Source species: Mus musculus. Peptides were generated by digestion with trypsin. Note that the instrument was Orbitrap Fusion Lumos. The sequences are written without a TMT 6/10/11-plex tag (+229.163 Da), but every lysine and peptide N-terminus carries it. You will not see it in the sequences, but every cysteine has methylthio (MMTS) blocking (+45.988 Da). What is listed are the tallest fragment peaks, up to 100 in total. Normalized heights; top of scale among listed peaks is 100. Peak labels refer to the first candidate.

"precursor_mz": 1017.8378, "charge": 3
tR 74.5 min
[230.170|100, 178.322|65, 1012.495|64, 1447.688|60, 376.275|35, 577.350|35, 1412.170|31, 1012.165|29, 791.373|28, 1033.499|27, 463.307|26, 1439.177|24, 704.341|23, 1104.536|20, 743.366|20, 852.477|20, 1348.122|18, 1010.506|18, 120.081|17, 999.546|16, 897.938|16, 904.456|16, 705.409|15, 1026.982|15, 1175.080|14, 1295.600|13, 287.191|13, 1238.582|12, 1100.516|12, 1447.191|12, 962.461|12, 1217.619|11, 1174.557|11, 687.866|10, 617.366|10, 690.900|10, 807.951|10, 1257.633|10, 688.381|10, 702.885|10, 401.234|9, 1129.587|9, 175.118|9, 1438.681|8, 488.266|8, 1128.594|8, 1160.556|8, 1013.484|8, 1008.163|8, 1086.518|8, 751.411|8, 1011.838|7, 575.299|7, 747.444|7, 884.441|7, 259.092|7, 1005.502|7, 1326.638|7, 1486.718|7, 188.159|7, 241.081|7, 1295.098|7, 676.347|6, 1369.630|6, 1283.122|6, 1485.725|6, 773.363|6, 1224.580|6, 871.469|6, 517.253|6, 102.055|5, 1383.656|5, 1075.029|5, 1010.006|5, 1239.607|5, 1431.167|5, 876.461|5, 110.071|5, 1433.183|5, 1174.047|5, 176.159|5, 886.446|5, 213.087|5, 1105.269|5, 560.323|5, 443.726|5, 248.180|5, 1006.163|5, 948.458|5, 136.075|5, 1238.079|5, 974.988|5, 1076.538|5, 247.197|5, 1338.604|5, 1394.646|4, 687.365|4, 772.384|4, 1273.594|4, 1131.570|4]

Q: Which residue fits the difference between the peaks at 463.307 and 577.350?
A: Spacing 114.043 -> asparagine (N), residue mass 114.043.

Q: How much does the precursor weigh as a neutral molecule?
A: 3050.492 Da, found by subtracting 1.00728 from the m/z and multiplying the difference by 3.

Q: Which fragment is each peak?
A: y1 at 376.275, y2 at 463.307, y3 at 577.350, y4 at 705.409, y5 at 852.477, y6 at 999.546, y7 at 1128.594, y8 at 1257.633, y14^2+ at 1010.006, b1 at 287.191, b2 at 401.234, b3 at 488.266, b4 at 575.299, b5 at 704.341, b6 at 791.373, b7 at 904.456, b8 at 1033.499, b9 at 1104.536, b10 at 1217.619, b11^2+ at 687.365, b14^2+ at 897.938, b15^2+ at 962.461, b16^2+ at 1026.982, b17^2+ at 1100.516, b18^2+ at 1174.047, b19^2+ at 1238.079, b20^2+ at 1295.098, b21^2+ at 1338.604, y3-NH3 at 560.323, y4-NH3 at 688.381, b6-H2O at 773.363, b7-H2O at 886.446, b9-H2O at 1086.518, b12-NH3 at 1485.725, b12-NH3^2+ at 743.366, a5 at 676.347, a7 at 876.461, a8 at 1005.502, a9 at 1076.538, parent-H2O^3+ at 1011.838, parent-NH3^3+ at 1012.165, internal EE-H2O at 241.081, internal EE at 259.092, imm(E) at 102.055, imm(F) at 120.081, imm(Y) at 136.075, tag ion at 230.170, parent-NH3^3+ 13C at 1012.495, y7 13C at 1129.587, b18^2+ 13C at 1174.557, b19^2+ 13C at 1238.582, b20^2+ 13C at 1295.600, b12-NH3 13C at 1486.718

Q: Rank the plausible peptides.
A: GNSSESIEAIREYEEEFFQNSK
Estimated confidence: 99%
Competing matches: none found

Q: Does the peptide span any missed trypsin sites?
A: 1 in total, after R11.

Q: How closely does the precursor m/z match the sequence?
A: The mass error is +1.3 ppm, as the calculated m/z is 1017.8364.